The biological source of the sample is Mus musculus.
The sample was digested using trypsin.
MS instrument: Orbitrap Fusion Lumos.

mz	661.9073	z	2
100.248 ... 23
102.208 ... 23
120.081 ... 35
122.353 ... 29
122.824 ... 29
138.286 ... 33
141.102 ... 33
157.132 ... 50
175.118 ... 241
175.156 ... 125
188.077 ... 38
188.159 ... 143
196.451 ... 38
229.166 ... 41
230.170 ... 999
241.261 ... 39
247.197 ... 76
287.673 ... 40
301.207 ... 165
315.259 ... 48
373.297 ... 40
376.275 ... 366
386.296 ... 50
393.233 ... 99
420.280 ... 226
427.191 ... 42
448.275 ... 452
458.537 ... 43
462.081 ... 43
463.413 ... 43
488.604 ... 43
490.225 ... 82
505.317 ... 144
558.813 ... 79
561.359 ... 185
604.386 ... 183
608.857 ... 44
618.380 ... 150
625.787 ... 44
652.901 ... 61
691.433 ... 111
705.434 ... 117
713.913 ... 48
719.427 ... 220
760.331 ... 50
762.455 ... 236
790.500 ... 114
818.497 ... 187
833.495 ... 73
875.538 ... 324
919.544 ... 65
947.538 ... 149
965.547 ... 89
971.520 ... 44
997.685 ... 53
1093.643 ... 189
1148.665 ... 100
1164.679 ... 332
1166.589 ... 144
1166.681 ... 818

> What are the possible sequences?
[+229.1629]-AFLSAVEK[+229.1629]
Confidence in the match: 0.99
Other candidates: none found

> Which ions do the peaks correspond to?
120.081 imm. F, 230.170 cleaved tag, 301.207 b(1), 376.275 y(1), 420.280 a(2), 448.275 b(2), 505.317 y(2), 561.359 b(3), 604.386 y(3), 652.901 parent-H2O(2+), 691.433 a(5), 719.427 b(5), 762.455 y(5), 790.500 a(6), 818.497 b(6), 875.538 y(6), 919.544 a(7), 947.538 b(7)

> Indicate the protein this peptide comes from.
Short transient receptor potential channel 5 (Trpc5, Q9QX29), residues 35 to 42.

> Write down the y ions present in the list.
y1, y2, y3, y5 and y6.